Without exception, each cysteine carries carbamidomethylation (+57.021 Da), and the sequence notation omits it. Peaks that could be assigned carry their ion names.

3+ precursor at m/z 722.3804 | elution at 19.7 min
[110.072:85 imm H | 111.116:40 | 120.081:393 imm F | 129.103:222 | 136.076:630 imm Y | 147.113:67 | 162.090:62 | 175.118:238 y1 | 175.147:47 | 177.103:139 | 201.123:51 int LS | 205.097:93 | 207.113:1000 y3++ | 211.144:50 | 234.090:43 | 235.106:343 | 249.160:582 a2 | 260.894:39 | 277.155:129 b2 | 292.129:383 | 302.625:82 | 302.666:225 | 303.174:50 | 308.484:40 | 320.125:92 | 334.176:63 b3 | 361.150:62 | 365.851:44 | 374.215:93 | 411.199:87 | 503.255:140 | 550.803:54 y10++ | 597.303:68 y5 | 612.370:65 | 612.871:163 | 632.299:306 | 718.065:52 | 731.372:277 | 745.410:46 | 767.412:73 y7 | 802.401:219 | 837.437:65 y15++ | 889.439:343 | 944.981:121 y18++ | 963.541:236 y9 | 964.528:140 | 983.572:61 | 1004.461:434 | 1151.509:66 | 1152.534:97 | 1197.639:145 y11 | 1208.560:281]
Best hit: LYGSAFELSPHPVAVSPTHR
Confidence: firm, 99%
Alternatives: none
Precursor error: +5.9 ppm | Backbone bonds with an ion: 10 of 19 | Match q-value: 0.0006 | Protein: PORR domain-containing protein (LOC100845361, I1GQ08) | Position in protein: 82-101 | Organism: Brachypodium distachyon | Measured neutral mass: 2164.119 Da

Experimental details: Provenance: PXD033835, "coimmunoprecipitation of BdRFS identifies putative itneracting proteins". Source organism: Brachypodium distachyon. The sample: material: leaf; health: healthy; extract: co-immunoprecipitation eluate, in-gel trypsin digest. The digestion used trypsin. For these measurements the instrument was Q Exactive HF and fragmentation was done by HCD.